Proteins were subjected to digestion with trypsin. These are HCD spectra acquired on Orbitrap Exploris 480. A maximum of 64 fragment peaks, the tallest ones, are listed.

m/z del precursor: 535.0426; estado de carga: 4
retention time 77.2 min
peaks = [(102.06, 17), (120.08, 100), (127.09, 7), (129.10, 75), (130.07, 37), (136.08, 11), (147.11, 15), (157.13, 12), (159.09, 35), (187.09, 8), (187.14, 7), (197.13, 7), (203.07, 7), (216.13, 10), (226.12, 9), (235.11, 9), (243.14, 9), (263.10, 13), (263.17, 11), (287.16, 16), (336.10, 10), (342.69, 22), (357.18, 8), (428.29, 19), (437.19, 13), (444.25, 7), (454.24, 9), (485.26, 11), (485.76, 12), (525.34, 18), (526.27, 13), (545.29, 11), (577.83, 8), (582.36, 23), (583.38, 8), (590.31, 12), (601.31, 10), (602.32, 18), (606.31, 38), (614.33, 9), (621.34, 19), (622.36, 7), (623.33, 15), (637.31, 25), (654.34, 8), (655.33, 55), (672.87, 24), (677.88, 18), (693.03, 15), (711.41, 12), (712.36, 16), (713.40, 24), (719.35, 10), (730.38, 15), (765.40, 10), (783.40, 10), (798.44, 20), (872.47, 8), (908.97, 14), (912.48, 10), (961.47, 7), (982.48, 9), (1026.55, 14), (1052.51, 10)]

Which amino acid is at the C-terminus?
K = lysine.

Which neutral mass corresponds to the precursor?
Neutral mass = 4 × (m/z − 1.00728) = 2136.141 Da.

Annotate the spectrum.
y1-H2O: 129.10
Imm-W: 159.09
y14²⁺: 713.40
y6: 582.36
y8: 798.44
y12²⁺: 621.34
y4: 428.29
y13²⁺: 677.88
y5: 525.34
Imm-E: 102.06
b5: 712.36
y1: 147.11
y10: 1026.55
y7: 711.41
y5²⁺: 263.17
b6: 783.40
b2: 243.14
b2-NH3: 226.12
internal-PWWAI: 654.34
y11²⁺: 577.83

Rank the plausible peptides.
KNPWWAISKDISEGPPAIK
Reliability: 99%

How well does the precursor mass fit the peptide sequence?
Taking 535.0415 as the calculated m/z, the error equals +2.1 ppm.